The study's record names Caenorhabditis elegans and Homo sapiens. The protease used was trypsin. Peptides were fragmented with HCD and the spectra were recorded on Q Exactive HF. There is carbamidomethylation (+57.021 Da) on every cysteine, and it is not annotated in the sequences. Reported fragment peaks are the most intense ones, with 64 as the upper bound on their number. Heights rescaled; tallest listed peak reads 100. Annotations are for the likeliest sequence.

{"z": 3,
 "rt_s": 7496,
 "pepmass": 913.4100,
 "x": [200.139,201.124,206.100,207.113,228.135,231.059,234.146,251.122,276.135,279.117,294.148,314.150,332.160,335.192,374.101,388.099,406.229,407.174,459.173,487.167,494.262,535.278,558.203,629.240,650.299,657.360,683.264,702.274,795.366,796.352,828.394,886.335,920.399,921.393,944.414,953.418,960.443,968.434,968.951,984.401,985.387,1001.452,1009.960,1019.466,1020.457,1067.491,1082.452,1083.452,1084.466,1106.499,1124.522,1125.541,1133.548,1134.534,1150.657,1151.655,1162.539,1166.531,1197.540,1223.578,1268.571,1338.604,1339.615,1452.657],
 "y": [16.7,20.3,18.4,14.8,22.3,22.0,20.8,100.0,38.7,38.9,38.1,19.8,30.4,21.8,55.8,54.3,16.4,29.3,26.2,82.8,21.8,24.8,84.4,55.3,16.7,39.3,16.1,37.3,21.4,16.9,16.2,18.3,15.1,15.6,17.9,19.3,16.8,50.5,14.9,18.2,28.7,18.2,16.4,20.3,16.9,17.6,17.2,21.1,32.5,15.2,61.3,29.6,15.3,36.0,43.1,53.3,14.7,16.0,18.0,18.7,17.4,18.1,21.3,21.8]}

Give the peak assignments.
234.146 [y2] | 335.192 [y3] | 406.229 [y4] | 535.278 [y5] | 650.299 [y6] | 968.434 [y9] | 1067.491 [y10] | 1124.522 [y11] | 1223.578 [y12] | 1338.604 [y13] | 1452.657 [y14] | 795.366 [y15^2] | 953.418 [y18^2] | 1009.960 [y19^2] | 1106.499 [y11-18] | 944.414 [y18-18^2] | 1001.452 [y19-17^2] | 374.101 [b3-18] | 702.274 [b6-18] | 1339.615 [y13+i]

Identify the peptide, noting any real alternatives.
#1 EDM(ox)TNLLANMHNDVGVGNFDEATSK, probability 0.99

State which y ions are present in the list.
y2, y3, y4, y5, y6, y9, y10, y11, y12, y13, y14, y15, y18 and y19.

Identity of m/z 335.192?
The ion observed at m/z 335.192 is y3. It represents the last 3 residues (TSK), charge 1+.

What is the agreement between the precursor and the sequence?
+4.5 ppm, based on a calculated m/z of 913.4059.